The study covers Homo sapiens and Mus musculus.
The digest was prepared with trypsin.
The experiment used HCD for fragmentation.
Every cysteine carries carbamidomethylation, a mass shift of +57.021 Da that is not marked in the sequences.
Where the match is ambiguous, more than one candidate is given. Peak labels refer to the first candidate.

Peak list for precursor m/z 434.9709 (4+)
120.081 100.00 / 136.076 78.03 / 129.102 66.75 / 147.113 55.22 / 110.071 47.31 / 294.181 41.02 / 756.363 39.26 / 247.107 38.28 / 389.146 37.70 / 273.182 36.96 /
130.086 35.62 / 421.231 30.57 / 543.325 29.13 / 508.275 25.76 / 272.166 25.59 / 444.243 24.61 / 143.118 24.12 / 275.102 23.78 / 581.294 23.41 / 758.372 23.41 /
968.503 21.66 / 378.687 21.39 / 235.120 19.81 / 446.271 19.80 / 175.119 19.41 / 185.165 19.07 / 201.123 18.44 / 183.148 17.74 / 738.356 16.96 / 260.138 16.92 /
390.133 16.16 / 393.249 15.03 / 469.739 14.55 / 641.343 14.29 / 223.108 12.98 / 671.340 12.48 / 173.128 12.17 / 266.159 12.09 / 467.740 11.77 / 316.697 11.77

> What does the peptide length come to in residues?
The peptide has 14 residues.

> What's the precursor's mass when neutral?
The m/z less the proton mass (1.00728), all multiplied by 4, is 1735.854 Da.

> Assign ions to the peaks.
147.113 = y1 +K | 294.181 = y2 +F | 393.249 = y3 +V | 508.275 = y4 +D | 671.340 = y5 +Y | 758.372 = y6 +S | 968.503 = y8 +PI | 444.243 = y11^3 +PHK | 129.102 = y1-H2O | 130.086 = y1-NH3 | 275.102 = b2-NH3 | 389.146 = b3-H2O | 390.133 = b3-NH3 | 173.128 = internal-IS-CO | 201.123 = internal-IS | 235.120 = internal-PH | 266.159 = internal-HK | 110.071 = immonium H | 120.081 = immonium F | 136.076 = immonium Y

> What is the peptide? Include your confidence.
- QYDPHKPISYDVFK (0.99)

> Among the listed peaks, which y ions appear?
y1, y2, y3, y4, y5, y6, y8 and y11.

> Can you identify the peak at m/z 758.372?
m/z 758.372 corresponds to y6, i.e. the last 6 residues (SYDVFK), charge 1+.

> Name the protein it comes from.
Diacylglycerol kinase gamma (Dgkg, Q91WG7, Mus musculus), residues 43 to 56.

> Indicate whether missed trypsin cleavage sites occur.
None.